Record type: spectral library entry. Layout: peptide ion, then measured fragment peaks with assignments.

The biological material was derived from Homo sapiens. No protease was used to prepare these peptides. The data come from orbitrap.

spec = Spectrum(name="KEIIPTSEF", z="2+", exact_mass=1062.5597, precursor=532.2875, data={
    84.043: 0.103,
    84.081: (0.297, "K-NH3 immonium"),
    86.097: (0.359, "L/I immonium"),
    102.055: (0.244, "E immonium"),
    120.081: (1.000, "F immonium"),
    129.102: 0.111,
    136.076: 0.121,
    166.086: (0.685, "y1"),
    171.113: (0.052, "PT-CO internal"),
    182.082: 0.107,
    189.086: (0.068, "TS internal"),
    190.110: 0.050,
    191.118: 0.369,
    197.164: 0.126,
    199.071: (0.068, "SE-H2O internal"),
    199.107: (0.095, "PT internal"),
    217.082: (0.202, "SE internal"),
    219.113: 0.171,
    231.111: 0.075,
    240.134: (0.083, "b2-H2O"),
    258.145: (0.172, "b2"),
    268.129: (0.067, "PTS-H2O internal"),
    277.118: (0.266, "y2-H2O"),
    286.140: (0.051, "PTS internal"),
    353.219: (0.085, "b3-H2O"),
    371.229: (0.194, "b3"),
    397.171: 0.073,
    415.183: (0.202, "PTSE internal"),
    456.316: (0.165, "a4"),
    484.311: (0.616, "b4"),
    574.210: 0.074,
    580.260: (0.338, "y5"),
    664.398: (0.060, "b6-H2O"),
    682.406: (0.062, "b6"),
    751.431: (0.153, "b7-H2O"),
    769.445: (0.075, "b7"),
    785.398: 0.061,
    836.303: 0.109,
    898.477: 0.103,
    1045.421: 0.109
})
Estimated probability: 99%

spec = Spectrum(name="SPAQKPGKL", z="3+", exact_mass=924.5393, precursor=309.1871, data={
    70.029: 0.070,
    70.066: (1.000, "P immonium"),
    72.082: 0.674,
    84.081: (0.152, "K-NH3 immonium"),
    86.097: (0.275, "L/I immonium"),
    89.071: 0.062,
    129.102: 0.384,
    141.102: (0.137, "PA-CO internal"),
    157.097: (0.227, "a2"),
    169.097: (0.118, "PA internal"),
    183.075: 0.063,
    185.091: (0.076, "b2"),
    186.124: (0.104, "GK internal"),
    200.103: (0.117, "AQ internal"),
    240.134: 0.103,
    258.863: 0.111,
    272.906: 0.093,
    276.873: 0.139,
    283.177: (0.200, "KPG internal"),
    286.017: 0.113,
    290.921: 0.079,
    297.155: (0.071, "PAQ internal"),
    317.218: (0.062, "y3"),
    326.912: 0.079,
    354.213: (0.070, "QKP internal"),
    363.219: 0.177,
    408.226: 0.222,
    414.271: (0.623, "y4"),
    542.366: (0.197, "y5"),
    579.266: 0.109,
    653.397: (0.139, "y6-NH3"),
    734.293: 0.125,
    741.456: (0.271, "y7"),
    751.314: 0.481,
    763.314: 0.172,
    781.324: 0.294,
    795.340: 0.109,
    807.341: 0.095,
    825.351: 0.155,
    838.515: (0.811, "y8")
})
Estimated probability: 99%

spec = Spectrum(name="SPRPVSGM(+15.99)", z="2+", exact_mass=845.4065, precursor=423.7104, data={
    60.045: (0.096, "a1"),
    70.066: (0.346, "P immonium"),
    72.082: (0.109, "V immonium"),
    74.061: 0.069,
    75.027: 0.121,
    84.045: 0.080,
    84.081: 0.216,
    86.097: 0.090,
    102.055: (0.086, "y1-CH4SO"),
    110.071: 0.175,
    129.102: 0.228,
    136.075: 0.105,
    147.040: 0.170,
    149.026: 0.093,
    157.097: (0.086, "a2"),
    159.076: (0.542, "y2-CH4SO"),
    166.053: (1.000, "y1"),
    220.173: 0.063,
    223.074: (0.489, "y2"),
    228.097: 0.080,
    246.109: (0.112, "y3-CH4SO"),
    310.105: (0.156, "y3"),
    323.180: (0.081, "b3-H2O"),
    341.192: (0.289, "b3"),
    348.193: (0.097, "y7-CH4SO(2+)"),
    359.215: 0.123,
    380.194: (0.076, "y7(2+)"),
    405.223: 0.766,
    506.225: (0.086, "y5"),
    509.320: (0.518, "a5"),
    537.314: (0.605, "b5"),
    596.352: (0.171, "a6"),
    606.337: (0.185, "b6-H2O"),
    607.329: 0.061,
    624.346: (0.321, "b6"),
    653.372: (0.217, "a7"),
    662.325: (0.086, "y6"),
    681.365: (0.661, "b7"),
    764.401: 0.151,
    782.415: 0.916
})
Estimated probability: 99%

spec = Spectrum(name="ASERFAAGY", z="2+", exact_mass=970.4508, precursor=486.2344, data={
    70.064: 0.190,
    72.081: 0.309,
    74.061: 0.164,
    86.097: 0.192,
    132.102: 0.146,
    136.062: 0.092,
    136.075: (0.340, "Y immonium"),
    165.054: 0.108,
    171.113: 0.127,
    182.081: (0.366, "y1"),
    193.097: 0.138,
    199.108: 0.060,
    231.171: 0.129,
    239.102: (0.247, "y2"),
    320.201: 0.064,
    436.730: 0.147,
    634.328: (0.072, "a6"),
    641.414: 0.173,
    662.323: (0.113, "b6"),
    705.368: (0.175, "a7"),
    710.465: 0.179,
    712.446: 0.139,
    733.361: (0.207, "b7"),
    738.461: 0.804,
    740.438: 0.285,
    762.389: (0.065, "a8"),
    767.487: 0.418,
    772.505: 0.125,
    790.382: (0.203, "b8"),
    793.497: 0.068,
    795.484: 0.100,
    811.507: 0.599,
    813.391: (0.064, "y7"),
    821.500: 0.117,
    839.500: 0.383,
    857.523: 0.148,
    869.554: 0.551,
    926.580: 0.293,
    952.593: 0.108,
    970.603: 1.000
})
Estimated probability: 99%